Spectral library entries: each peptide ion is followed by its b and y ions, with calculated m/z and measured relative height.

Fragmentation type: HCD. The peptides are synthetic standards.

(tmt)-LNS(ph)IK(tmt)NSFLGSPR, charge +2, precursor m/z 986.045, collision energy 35
175.119(36) y1
272.172(66) y2
343.254(100) b1
359.204(19) y3
416.225(44) y4
457.297(64) b2
529.309(27) y5
617.859(15) y9(2+)
674.401(32) y10(2+)
676.378(17) y6
763.410(29) y7
877.453(36) y8
1234.711(29) y9
1347.795(29) y10

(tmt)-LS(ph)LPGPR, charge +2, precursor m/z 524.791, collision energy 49
175.119(85) y1
272.172(30) y2
329.193(9) y3
343.254(86) b1
426.246(100) y4
510.253(5) b2
539.330(25) y5

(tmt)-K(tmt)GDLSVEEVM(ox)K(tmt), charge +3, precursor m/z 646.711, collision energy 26
262.159(4) y2(2+)
294.218(3) b1(2+)
311.693(7) y3(2+)
376.215(2) y4(2+)
376.276(20) y1
380.242(100) b3(2+)
436.784(17) b4(2+)
440.736(2) y5(2+)
480.300(28) b5(2+)
490.270(2) y6(2+)
523.311(37) y2
529.834(48) b6(2+)
594.355(65) b7(2+)
622.380(25) y3
658.877(89) b8(2+)
708.411(71) b9(2+)
751.422(19) y4
759.477(3) b3
781.929(15) b10(2+)
872.561(3) b4
880.465(19) y5
959.593(4) b5
979.533(6) y6
1058.661(6) b6
1066.565(4) y7
1179.649(19) y8
1187.704(4) b7
1316.746(3) b8
1415.815(2) b9

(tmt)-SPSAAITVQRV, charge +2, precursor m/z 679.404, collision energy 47
118.086(3) y1
274.187(15) y2
317.202(95) b1
402.246(19) y3
501.287(18) b3
572.324(66) b4
602.362(8) y5
620.864(1) b10(2+)
643.361(100) b5
715.446(5) y6
756.445(24) b6
786.483(4) y7
857.493(19) b7
944.552(6) y9
1041.605(16) y10
1084.620(5) b9

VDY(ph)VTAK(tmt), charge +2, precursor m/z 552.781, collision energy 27
215.103(11) b2
324.218(1) y4(2+)
376.276(43) y1
445.733(2) y5(2+)
447.313(47) y2
458.132(77) b3
503.246(15) y6(2+)
548.361(100) y3
557.201(28) b4
647.429(26) y4
658.248(6) b5
729.286(2) b6
890.459(13) y5
1005.486(3) y6

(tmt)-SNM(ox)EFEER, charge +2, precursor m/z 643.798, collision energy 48
175.119(100) y1
304.162(87) y2
317.202(25) b1
355.161(3) y5(2+)
431.245(37) b2
433.204(6) y3
578.281(7) b3
580.273(21) y4
707.323(7) b4
709.315(11) y5

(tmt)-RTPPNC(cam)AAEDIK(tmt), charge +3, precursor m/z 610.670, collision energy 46
193.639(6) b1(2+)
244.163(3) b2(2+)
292.690(3) b3(2+)
341.216(20) b4(2+)
367.218(3) y4(2+)
376.276(100) y1
386.271(37) b1
398.237(30) b5(2+)
402.737(1) y5(2+)
478.253(47) b6(2+)
487.319(9) b2
489.360(95) y2
513.771(18) b7(2+)
549.290(9) b8(2+)
575.292(2) y8(2+)
584.372(1) b3
604.387(39) y3
613.811(9) b9(2+)
671.325(20) b10(2+)
672.345(5) y10(2+)
681.424(3) b4
733.429(25) y4
795.467(18) b5
804.466(25) y5
875.504(8) y6
955.498(4) b6
1026.535(3) b7
1035.534(3) y7
1149.577(2) y8
1226.615(2) b9
1246.630(2) y9
1341.642(11) b10

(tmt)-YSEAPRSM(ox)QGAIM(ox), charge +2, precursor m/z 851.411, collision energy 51
166.053(19) y1
279.137(5) y2
393.234(41) b1
467.253(8) b6(2+)
480.266(33) b2
510.769(2) b7(2+)
535.254(5) y5
609.308(100) b3
680.345(90) b4
777.398(8) b5
1022.476(2) y9

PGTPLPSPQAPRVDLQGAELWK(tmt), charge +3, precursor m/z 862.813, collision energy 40
155.081(89) b2
256.129(58) b3
353.182(12) b4
376.276(100) y1
438.263(20) y5(2+)
466.266(5) b5
562.355(61) y2
675.439(30) y3
804.482(16) y4
820.970(11) y12(2+)
856.488(9) y13(2+)
920.518(4) y14(2+)
932.540(23) y6
969.044(41) y15(2+)
1012.560(20) y16(2+)
1013.042(15) b20(2+)
1060.599(10) y7
1061.086(84) y17(2+)
1117.628(10) y18(2+)
1166.155(9) y19(2+)
1173.683(16) y8
1288.710(7) y9

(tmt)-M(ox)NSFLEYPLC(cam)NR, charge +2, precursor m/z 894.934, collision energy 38
175.119(52) y1
289.162(19) y2
377.206(14) b1
449.193(14) y3
491.249(5) b2
562.277(8) y4
578.281(7) b3
659.329(71) y5
725.349(11) b4
822.393(100) y6
838.433(11) b5
951.435(31) y7
967.476(21) b6
1064.519(25) y8
1130.539(7) b7
1211.588(18) y9
1298.620(15) y10
1412.663(21) y11

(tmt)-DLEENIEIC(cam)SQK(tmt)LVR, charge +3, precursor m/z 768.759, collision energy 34
175.119(91) y1
274.187(14) y2
345.197(64) b1
372.768(11) y4(2+)
387.271(11) y3
436.798(7) y5(2+)
458.281(25) b2
480.314(20) y6(2+)
560.329(9) y7(2+)
587.324(57) b3
616.871(70) y8(2+)
681.392(11) y9(2+)
716.366(50) b4
737.934(25) y10(2+)
794.956(20) y11(2+)
830.409(100) b5
859.477(18) y12(2+)
923.998(14) y13(2+)
943.493(30) b6
959.503(14) b12(2+)
980.540(23) y14(2+)
1016.045(23) b13(2+)
1065.579(30) b14(2+)
1072.536(52) b7
1119.651(23) y7
1185.620(9) b8
1232.735(11) y8
1361.777(11) y9